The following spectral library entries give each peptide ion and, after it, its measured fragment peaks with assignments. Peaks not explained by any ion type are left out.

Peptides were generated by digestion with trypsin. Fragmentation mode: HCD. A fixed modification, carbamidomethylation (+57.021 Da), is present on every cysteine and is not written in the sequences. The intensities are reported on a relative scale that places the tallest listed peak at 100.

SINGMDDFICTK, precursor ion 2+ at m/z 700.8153
147.1129 19 y1
173.1286 100 a2
183.1143 4 b2-H2O
201.1238 26 b2
230.1505 4 y2-H2O
248.1610 14 y2
303.1129 3 internal NGM
372.1929 9 b4
408.1926 26 y3
441.1951 3 y7-NH3²⁺
521.2767 12 y4
668.3486 12 y5
783.3762 12 y6
898.3976 22 y7
1029.4470 7 y8
1086.4614 17 y9
1183.4924 9 y10-NH3
1200.5059 19 y10
Estimated confidence: almost certain, 99%

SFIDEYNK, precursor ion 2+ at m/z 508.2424
120.0809 100 immonium F
129.1024 57 y1-H2O
130.0864 13 y1-NH3
136.0759 69 immonium Y
147.1129 27 y1
201.1235 4 internal ID-CO
207.1130 92 a2
229.1177 4 internal ID
235.1078 19 b2
244.1300 6 y2-NH3
245.0774 3 internal DE
250.1205 3 internal YN-CO
261.1560 12 y2
278.1141 3 internal YN
358.1609 7 internal IDE
424.2187 10 y3
553.2601 5 y4
668.2888 16 y5
781.3725 24 y6
Estimated confidence: almost certain, 98%

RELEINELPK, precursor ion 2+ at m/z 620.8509
129.1024 56 y1-H2O
130.0864 6 y1-NH3
147.1126 24 y1
226.1558 16 y2-H2O
244.1665 100 y2
442.7307 8 b7²⁺
528.2781 9 b4
624.3404 5 b5-NH3
641.3619 10 b5
755.4033 14 b6
856.4513 20 a7
884.4468 75 b7
969.5364 27 a8
997.5325 55 b8
Estimated confidence: almost certain, 99%

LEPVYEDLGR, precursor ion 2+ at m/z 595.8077
136.0760 40 immonium Y
158.0922 4 y1-NH3
175.1195 10 y1
215.1396 41 a2
243.1343 34 b2
345.2260 19 y3
460.2505 7 y4
474.7434 34 y8²⁺
489.2319 3 internal EPVY
589.2921 20 y5
752.3582 100 y6
851.4228 29 y7
931.4477 4 y8-NH3
948.4797 67 y8
Estimated confidence: almost certain, 99%

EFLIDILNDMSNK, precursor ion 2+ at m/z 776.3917
249.1234 100 a2
261.1584 43 y2
277.1186 100 b2
390.2032 43 b3
821.3853 80 y7
934.4665 33 y8
1049.4946 83 y9
1162.5809 42 y10
Estimated confidence: almost certain, 99%